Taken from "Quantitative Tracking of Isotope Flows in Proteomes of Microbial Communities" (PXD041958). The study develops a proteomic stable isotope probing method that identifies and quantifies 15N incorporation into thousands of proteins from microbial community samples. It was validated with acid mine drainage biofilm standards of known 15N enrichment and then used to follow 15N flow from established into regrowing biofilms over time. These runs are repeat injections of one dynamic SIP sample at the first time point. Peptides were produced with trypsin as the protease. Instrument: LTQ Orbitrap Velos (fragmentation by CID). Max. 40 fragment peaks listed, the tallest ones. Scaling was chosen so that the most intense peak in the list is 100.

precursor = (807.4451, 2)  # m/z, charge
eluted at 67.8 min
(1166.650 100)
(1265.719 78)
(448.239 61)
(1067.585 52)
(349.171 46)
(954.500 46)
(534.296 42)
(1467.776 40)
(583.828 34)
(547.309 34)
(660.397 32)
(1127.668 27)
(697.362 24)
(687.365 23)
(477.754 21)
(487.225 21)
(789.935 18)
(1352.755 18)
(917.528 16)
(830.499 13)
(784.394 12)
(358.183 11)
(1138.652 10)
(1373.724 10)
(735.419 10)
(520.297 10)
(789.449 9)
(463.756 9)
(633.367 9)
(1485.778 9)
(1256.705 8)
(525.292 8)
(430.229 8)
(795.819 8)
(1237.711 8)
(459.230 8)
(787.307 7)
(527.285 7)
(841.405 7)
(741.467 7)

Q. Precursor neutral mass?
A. Result 1612.876 Da; calc: (m/z − 1.00728) × 2.

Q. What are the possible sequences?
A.
1) SGGREPLSGILVVSDK - very strong

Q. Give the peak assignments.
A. y3 = 349.171, b4 = 358.183, y4-18 = 430.229, y4 = 448.239, a5 = 459.230, b10^2 = 477.754, b5 = 487.225, b11-18^2 = 525.292, b11^2 = 534.296, y5 = 547.309, b12^2 = 583.828, b13^2 = 633.367, y6 = 660.397, b7 = 697.362, y14^2 = 735.419, b8 = 784.394, y8 = 830.499, y9 = 917.528, b10 = 954.500, b11 = 1067.585, y11 = 1127.668, a12 = 1138.652, b12 = 1166.650, y12 = 1256.705, b13 = 1265.719, b14 = 1352.755, b15 = 1467.776